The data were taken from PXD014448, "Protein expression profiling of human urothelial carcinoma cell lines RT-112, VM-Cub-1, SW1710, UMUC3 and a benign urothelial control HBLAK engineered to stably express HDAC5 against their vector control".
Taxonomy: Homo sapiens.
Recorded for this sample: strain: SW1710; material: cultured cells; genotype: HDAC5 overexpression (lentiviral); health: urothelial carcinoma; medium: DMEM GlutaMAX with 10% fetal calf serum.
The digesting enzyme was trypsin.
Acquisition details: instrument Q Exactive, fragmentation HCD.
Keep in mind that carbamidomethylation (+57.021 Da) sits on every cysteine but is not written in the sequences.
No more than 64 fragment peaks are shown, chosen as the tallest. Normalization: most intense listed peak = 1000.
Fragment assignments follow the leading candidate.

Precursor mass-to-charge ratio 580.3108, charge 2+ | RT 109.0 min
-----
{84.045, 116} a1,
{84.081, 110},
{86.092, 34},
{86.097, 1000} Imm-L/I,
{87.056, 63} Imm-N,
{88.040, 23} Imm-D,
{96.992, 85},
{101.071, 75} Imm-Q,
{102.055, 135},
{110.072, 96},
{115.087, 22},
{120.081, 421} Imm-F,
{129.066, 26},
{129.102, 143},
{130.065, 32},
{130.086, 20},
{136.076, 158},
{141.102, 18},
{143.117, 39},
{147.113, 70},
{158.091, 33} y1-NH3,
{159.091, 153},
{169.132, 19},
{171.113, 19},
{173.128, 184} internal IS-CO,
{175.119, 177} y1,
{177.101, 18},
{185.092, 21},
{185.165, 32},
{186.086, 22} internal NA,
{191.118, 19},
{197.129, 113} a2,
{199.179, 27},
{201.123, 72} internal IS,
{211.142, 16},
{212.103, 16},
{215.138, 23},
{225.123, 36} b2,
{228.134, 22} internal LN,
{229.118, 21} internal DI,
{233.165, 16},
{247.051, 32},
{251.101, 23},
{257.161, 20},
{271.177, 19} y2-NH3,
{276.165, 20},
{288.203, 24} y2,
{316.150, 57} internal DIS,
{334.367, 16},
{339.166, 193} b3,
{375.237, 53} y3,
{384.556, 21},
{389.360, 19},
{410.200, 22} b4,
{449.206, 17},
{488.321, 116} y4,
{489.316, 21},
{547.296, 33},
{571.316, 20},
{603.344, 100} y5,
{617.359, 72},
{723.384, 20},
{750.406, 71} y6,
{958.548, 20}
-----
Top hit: [Gln->pyro-Glu]-QLNAFDISLR
Reliability: 0.99
Not ruled out: none
Modified residues: cyclisation to pyroglutamate on the N-terminus
Theoretical neutral mass: 1158.6033 Da
Mass error: +3.2 ppm
Bonds covered: 8 of 9
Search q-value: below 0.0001
Protein's organism: Homo sapiens
Neutral mass: 1158.607 Da
Residues the ladder does not order: Q1-L2